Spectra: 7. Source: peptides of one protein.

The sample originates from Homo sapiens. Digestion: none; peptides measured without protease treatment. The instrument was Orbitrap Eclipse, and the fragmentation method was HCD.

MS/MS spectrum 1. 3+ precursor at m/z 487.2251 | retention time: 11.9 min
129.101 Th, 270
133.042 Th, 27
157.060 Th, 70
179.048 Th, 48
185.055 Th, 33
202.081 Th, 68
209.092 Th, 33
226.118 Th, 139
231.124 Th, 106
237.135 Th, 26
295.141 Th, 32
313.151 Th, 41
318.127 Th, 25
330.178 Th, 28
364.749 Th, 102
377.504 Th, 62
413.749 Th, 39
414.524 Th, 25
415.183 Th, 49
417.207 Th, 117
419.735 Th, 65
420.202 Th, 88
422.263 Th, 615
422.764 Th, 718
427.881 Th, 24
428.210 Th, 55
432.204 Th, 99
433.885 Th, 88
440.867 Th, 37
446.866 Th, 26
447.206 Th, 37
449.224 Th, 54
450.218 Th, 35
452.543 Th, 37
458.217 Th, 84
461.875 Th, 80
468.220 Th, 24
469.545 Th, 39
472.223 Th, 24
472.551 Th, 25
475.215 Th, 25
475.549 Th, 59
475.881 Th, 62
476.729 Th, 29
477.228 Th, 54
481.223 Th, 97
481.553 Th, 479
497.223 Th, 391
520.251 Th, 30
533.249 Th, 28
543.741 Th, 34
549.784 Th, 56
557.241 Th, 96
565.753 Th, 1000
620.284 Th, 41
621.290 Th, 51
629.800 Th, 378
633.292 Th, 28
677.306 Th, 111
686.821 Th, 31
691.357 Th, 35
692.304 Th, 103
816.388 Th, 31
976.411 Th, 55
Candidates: {"SNKHC(cam)RGSTPRC(cam)": "almost certain, 99%"}
Fragment assignments: {"immonium C(cam)": 133.042, "y1": 179.048, "b2-NH3": 185.055, "b2": 202.081, "b3-NH3": 313.151, "y2-NH3": 318.127, "b3": 330.178, "y9+++": 377.504, "y7++": 417.207, "y10+++": 420.202, "y3": 432.204, "b4-H2O": 449.224, "y11+++": 458.217, "precursor-H2O+++": 481.223, "precursor-NH3+++": 481.553, "y8++": 497.223, "y4": 533.249, "y9-NH3++": 557.241, "y9++": 565.753, "y5": 620.284, "y10-NH3++": 621.290, "y10++": 629.800, "y6": 677.306, "y11++": 686.821, "y7-NH3": 816.388, "y8-NH3": 976.411}

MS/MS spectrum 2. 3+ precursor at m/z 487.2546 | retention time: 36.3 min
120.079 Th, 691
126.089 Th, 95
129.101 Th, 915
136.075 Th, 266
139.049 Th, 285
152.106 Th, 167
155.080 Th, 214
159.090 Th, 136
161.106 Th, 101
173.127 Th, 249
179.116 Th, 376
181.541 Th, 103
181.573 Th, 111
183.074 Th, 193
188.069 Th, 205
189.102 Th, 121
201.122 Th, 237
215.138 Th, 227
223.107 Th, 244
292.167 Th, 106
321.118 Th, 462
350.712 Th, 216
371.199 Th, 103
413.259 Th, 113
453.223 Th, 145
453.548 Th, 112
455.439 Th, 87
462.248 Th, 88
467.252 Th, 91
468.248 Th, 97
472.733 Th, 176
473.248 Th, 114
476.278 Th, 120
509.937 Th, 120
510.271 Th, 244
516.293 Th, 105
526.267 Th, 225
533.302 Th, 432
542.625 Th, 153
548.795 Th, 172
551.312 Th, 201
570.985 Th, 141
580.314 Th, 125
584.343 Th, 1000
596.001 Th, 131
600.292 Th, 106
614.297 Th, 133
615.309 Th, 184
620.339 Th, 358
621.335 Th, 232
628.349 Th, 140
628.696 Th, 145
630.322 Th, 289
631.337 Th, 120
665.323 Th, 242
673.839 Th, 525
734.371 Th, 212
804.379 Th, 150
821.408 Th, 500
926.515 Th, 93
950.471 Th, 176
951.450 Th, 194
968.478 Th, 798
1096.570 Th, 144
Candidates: {"LSYKFSNSGSRIT": "almost certain, 99%"}
Fragment assignments: {"immonium F": 120.079, "immonium Y": 136.075, "a2": 173.127, "b2": 201.122, "y2-H2O": 215.138, "internal YK": 292.167, "y4": 476.278, "internal SYKF": 526.267, "y5": 533.302, "y10++": 548.795, "y6": 620.339, "b5-H2O": 621.335, "y11++": 630.322, "y12-NH3++": 665.323, "y12++": 673.839, "y7": 734.371, "y8-NH3": 804.379, "y8": 821.408, "y9-H2O": 950.471, "y9-NH3": 951.450, "y9": 968.478, "y10": 1096.570}

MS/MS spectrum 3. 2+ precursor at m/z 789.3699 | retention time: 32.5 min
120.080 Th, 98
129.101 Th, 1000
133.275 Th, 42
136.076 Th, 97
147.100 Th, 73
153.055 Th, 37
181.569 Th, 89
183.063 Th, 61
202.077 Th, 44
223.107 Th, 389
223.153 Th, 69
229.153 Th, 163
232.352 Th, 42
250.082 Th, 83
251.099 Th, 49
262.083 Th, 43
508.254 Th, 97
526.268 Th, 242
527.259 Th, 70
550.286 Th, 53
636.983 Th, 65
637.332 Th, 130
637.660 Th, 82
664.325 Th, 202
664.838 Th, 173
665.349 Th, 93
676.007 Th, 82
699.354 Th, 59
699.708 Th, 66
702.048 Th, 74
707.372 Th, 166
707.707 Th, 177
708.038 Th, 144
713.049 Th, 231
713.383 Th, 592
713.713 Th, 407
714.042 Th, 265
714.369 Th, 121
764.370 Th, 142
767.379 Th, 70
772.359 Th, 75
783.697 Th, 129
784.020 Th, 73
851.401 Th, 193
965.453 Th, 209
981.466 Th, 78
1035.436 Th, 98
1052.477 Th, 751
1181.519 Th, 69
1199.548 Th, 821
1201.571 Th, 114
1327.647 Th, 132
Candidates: {"SYKFSNSGSRITC(cam)A": "almost certain, 99%"}
Fragment assignments: {"immonium F": 120.080, "immonium Y": 136.076, "a2": 223.107, "y2": 250.082, "b2": 251.099, "b4-H2O": 508.254, "b4": 526.268, "y12++": 664.325, "b12++": 664.838, "y7": 764.370, "y8": 851.401, "y9": 965.453, "y10-NH3": 1035.436, "y10": 1052.477, "y11-H2O": 1181.519, "y11": 1199.548, "y12": 1327.647}

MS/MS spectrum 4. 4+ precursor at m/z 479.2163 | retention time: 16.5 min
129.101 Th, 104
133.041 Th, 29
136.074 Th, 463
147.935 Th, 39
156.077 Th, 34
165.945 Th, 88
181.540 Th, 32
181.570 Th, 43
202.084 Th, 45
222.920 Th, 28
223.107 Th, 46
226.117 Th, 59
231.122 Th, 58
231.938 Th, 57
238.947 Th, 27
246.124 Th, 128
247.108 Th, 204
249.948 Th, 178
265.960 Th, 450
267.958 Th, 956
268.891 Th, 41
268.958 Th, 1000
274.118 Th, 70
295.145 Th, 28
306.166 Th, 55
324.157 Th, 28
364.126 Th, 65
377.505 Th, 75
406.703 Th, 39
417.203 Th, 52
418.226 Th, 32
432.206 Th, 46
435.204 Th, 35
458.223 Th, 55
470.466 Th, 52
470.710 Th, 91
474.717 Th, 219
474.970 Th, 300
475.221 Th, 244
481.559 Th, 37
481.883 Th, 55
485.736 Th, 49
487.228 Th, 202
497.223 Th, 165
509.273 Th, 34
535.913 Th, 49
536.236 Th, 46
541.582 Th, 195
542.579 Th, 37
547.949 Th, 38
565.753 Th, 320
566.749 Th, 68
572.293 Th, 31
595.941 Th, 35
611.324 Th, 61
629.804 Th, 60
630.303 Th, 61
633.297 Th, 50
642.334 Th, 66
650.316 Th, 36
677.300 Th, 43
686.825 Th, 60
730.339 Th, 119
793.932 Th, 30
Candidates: {"QYYSNKHC(cam)RGSTPRC(cam)": "almost certain, 99%"}
Fragment assignments: {"immonium Y": 136.074, "b2-H2O": 274.118, "y9+++": 377.505, "y7++": 417.203, "y3": 432.206, "y11+++": 458.223, "precursor-H2O++++": 474.717, "precursor-NH3++++": 474.970, "precursor-NH3++++ 13C": 475.221, "y12+++": 487.228, "y8++": 497.223, "y13+++": 541.582, "y9++": 565.753, "y14+++": 595.941, "y10++": 629.804, "y10++ 13C": 630.303, "y6": 677.300, "y11++": 686.825, "y12++": 730.339}

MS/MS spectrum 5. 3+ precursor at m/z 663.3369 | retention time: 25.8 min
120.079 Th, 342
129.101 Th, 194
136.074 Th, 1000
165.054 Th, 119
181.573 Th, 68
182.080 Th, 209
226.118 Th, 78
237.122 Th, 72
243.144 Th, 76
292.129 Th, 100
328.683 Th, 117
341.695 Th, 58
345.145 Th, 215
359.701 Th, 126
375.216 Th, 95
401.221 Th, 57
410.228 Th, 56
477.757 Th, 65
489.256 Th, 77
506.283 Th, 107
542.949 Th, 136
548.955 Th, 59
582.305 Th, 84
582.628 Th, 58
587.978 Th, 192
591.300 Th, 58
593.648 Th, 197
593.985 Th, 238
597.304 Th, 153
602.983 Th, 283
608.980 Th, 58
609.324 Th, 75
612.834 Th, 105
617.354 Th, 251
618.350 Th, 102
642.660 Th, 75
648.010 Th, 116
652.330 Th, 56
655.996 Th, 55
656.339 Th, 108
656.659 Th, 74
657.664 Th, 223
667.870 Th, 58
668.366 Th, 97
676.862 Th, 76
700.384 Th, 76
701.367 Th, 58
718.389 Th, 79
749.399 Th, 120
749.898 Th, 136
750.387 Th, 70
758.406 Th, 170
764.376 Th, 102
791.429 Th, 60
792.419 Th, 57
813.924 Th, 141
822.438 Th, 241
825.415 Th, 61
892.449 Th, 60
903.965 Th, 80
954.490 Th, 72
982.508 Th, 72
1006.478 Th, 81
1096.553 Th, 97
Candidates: {"FARNKTTYNKKYQYY": "almost certain, 99%"}
Fragment assignments: {"immonium F": 120.079, "immonium Y": 136.074, "y1": 182.080, "internal NK": 243.144, "internal YQ": 292.129, "y2": 345.145, "b6++": 359.701, "b3": 375.216, "b7-H2O++": 401.221, "b7++": 410.228, "b4": 489.256, "b10++": 612.834, "b5": 617.354, "precursor-NH3+++": 657.664, "b11-H2O++": 667.870, "b11-NH3++": 668.366, "b11++": 676.862, "b6-H2O": 700.384, "b6-NH3": 701.367, "b6": 718.389, "b12-H2O++": 749.399, "b12-NH3++": 749.898, "y11++": 750.387, "b12++": 758.406, "y5": 764.376, "b13-NH3++": 813.924, "b13++": 822.438, "y6": 892.449, "b14++": 903.965, "b8": 982.508, "b9": 1096.553}

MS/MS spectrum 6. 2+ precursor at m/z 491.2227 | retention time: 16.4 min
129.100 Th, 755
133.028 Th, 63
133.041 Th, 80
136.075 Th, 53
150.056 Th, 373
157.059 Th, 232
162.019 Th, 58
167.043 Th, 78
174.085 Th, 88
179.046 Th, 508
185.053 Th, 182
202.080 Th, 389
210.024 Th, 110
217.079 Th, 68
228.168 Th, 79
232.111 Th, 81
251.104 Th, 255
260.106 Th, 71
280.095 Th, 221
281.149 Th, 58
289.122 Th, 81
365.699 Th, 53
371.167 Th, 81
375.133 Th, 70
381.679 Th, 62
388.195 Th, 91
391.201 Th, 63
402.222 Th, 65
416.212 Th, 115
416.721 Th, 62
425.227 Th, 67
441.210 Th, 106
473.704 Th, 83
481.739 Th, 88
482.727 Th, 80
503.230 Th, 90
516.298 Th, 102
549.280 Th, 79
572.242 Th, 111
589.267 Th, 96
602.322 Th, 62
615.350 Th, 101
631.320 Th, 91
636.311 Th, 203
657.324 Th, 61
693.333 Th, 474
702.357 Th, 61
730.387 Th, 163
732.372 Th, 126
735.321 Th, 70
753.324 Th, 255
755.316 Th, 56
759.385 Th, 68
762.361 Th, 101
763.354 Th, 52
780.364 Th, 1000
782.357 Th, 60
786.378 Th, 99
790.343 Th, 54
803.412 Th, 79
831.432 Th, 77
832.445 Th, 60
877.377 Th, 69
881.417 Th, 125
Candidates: {"SNSGSRITC(cam)": "almost certain, 99%"}
Fragment assignments: {"immonium C(cam)": 133.041, "a2": 174.085, "y1": 179.046, "b2-NH3": 185.053, "b2": 202.080, "y2": 280.095, "y7-H2O++": 381.679, "internal SGSR": 388.195, "y4": 549.280, "b6-NH3": 572.242, "b6": 589.267, "y5": 636.311, "y6": 693.333, "b7": 702.357, "y7": 780.364, "b8-NH3": 786.378, "y8-NH3": 877.377}

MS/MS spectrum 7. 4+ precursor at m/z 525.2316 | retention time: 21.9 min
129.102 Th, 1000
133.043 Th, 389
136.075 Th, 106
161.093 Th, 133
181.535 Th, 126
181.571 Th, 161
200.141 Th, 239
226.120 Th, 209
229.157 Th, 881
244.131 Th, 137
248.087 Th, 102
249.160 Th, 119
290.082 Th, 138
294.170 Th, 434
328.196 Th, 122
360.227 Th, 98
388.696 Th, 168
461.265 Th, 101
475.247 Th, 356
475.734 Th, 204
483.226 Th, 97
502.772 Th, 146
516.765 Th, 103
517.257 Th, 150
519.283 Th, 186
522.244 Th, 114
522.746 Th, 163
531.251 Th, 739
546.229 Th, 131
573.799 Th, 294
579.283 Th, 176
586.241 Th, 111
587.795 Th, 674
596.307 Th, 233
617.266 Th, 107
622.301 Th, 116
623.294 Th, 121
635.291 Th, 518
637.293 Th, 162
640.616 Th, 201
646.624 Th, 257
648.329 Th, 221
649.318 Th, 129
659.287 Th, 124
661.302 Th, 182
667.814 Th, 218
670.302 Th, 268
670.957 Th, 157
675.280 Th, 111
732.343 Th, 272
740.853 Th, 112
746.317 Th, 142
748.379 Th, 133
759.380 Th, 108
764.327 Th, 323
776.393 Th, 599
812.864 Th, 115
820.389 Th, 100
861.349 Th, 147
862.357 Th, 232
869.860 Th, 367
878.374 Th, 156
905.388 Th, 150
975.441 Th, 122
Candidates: {"AKQDSC(cam)RSQLC(cam)EC(cam)DKAAA": "almost certain, 99%"}
Fragment assignments: {"immonium C(cam)": 133.043, "y2": 161.093, "b2": 200.141, "b3": 328.196, "y4": 360.227, "y5": 475.247, "b9-H2O++": 522.244, "b9++": 531.251, "b10-NH3++": 579.283, "b10++": 587.795, "y6-H2O": 617.266, "y6": 635.291, "b16+++": 646.624, "b11-NH3++": 659.287, "b11++": 667.814, "b17+++": 670.302, "b12++": 732.343, "y7-H2O": 746.317, "y7": 764.327, "b14-NH3++": 861.349, "b14++": 869.860}

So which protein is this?
Phospholipase A2, membrane associated (PLA2G2A, P14555).

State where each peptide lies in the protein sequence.
LSYKFSNSGSRIT (84-96), SYKFSNSGSRITCA (85-98), SNSGSRITC (89-97), AKQDSCRSQLCECDKAAA (98-115), FARNKTTYNKKYQYY (118-132), QYYSNKHCRGSTPRC (130-144), SNKHCRGSTPRC (133-144).

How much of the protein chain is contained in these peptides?
41% coverage, from 59 of 144 residues.